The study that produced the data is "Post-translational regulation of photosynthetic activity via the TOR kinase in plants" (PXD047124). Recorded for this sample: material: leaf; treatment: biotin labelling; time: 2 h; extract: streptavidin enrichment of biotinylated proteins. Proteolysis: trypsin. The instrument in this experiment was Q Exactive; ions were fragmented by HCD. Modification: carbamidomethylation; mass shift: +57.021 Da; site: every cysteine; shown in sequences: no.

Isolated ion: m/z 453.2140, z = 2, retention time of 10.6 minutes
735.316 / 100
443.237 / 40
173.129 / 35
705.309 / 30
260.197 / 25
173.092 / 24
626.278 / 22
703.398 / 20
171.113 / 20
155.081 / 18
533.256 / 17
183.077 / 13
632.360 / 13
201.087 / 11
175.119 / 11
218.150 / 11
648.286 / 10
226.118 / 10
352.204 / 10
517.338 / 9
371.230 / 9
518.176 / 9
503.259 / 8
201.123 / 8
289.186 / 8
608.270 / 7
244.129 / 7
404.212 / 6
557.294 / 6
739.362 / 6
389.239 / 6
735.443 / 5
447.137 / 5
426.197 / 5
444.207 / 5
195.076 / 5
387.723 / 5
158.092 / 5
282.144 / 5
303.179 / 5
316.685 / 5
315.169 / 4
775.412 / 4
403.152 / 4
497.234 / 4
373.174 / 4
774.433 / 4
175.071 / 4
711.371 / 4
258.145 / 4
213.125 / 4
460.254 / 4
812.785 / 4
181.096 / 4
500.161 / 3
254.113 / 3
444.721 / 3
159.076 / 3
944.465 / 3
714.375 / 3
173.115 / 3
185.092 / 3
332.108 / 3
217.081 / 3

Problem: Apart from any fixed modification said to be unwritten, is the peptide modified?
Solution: No, none.

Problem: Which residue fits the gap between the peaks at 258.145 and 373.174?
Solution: The observed gap, 115.029, agrees with the residue mass of aspartate (D), 115.027.

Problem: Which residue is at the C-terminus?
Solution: K (lysine).

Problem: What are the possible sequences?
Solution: GISDEDAAK (0.99)

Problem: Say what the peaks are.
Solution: 171.113 b(2) | 201.123 y(2)-17 | 218.150 y(2) | 258.145 b(3) | 289.186 y(3) | 332.108 int(SDE) | 373.174 b(4) | 404.212 y(4) | 444.207 p-18^2 | 447.137 int(SDED) | 533.256 y(5) | 648.286 y(6) | 735.316 y(7)

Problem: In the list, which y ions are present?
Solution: y2, y3, y4, y5, y6 and y7.

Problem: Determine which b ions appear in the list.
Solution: b2, b3 and b4.